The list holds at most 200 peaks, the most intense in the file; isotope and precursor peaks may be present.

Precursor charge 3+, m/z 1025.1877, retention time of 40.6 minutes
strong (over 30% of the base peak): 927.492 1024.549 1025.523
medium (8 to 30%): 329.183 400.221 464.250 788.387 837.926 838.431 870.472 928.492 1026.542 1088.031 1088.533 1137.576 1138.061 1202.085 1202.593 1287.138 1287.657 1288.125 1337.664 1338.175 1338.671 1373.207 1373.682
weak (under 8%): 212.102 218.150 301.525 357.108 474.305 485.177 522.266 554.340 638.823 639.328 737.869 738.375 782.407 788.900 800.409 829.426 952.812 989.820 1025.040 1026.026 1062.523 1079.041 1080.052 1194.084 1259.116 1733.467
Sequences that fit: {"SLQATGLEVGSIQDVTPTPHNGC[Carbamidomethyl]RPPK[Carboxymethyl]R": "outside chance, 30%"}
Observed mass: 3072.541 Da
Interpreted peaks: 638.82 [y10 2+]; 737.87 [y12 2+]; 788.39 [y13 2+]; 837.93 [y14 2+]; 1088.03 [y19 2+]; 1137.58 [y20 2+]; 1202.09 [y21 2+]; 1287.14 [y23 2+]; 1337.66 [y24 2+]; 1373.21 [y25 2+]; 329.18 [b3]; 400.22 [b4]; 800.41 [b8]; 829.43 [y14-NH3 2+]; 1079.04 [y19-H2O 2+]; 782.41 [b8-H2O]; 639.33 [y10 2+ 13C]; 738.38 [y12 2+ 13C]; 838.43 [y14 2+ 13C]; 1088.53 [y19 2+ 13C]; 1202.59 [y21 2+ 13C]; 1338.18 [y24 2+ 13C]; 1338.67 [y24 2+ 13C2]

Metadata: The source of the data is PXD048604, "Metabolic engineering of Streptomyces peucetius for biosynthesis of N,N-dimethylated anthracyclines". The sample is from Streptomyces peucetius subsp. caesius. Protein digestion was performed with trypsin. Acquisition details: instrument Q Exactive HF, fragmentation HCD.